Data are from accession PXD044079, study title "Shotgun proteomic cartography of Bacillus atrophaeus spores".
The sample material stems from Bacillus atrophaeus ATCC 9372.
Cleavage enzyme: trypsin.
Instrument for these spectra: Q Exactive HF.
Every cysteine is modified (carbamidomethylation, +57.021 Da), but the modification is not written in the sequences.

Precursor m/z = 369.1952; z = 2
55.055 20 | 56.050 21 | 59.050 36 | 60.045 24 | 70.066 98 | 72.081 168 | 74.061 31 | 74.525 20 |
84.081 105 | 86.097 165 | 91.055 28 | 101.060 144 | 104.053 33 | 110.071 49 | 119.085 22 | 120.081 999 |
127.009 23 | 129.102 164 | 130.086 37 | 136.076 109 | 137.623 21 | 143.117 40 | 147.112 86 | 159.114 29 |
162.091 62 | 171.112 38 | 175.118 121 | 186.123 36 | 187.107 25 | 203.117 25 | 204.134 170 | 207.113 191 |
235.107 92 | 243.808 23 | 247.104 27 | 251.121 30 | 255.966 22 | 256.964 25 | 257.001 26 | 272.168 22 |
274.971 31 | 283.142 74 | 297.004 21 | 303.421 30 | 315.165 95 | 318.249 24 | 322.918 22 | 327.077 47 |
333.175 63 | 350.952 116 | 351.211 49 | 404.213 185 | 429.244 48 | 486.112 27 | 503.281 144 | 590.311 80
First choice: FSVAEGK (high, 99%)
Elemental formula: C33H52N8O11
Calculated mass: 736.3756 Da
Share of listed intensity explained: 61%
Backbone bonds with an ion: 6 of 6
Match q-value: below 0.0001
Order taken from the database: none
Assignments: 147.112 is y1, 204.134 is y2, 333.175 is y3, 404.213 is y4, 503.281 is y5, 590.311 is y6, 235.107 is b2, 129.102 is y1-H2O, 130.086 is y1-NH3, 186.123 is y2-H2O, 187.107 is y2-NH3, 315.165 is y3-H2O, 207.113 is a2, 143.117 is int VA-CO, 171.112 is int VA, 60.045 is Imm-S, 72.081 is Imm-V, 84.081 is Imm-K-NH3, 120.081 is Imm-F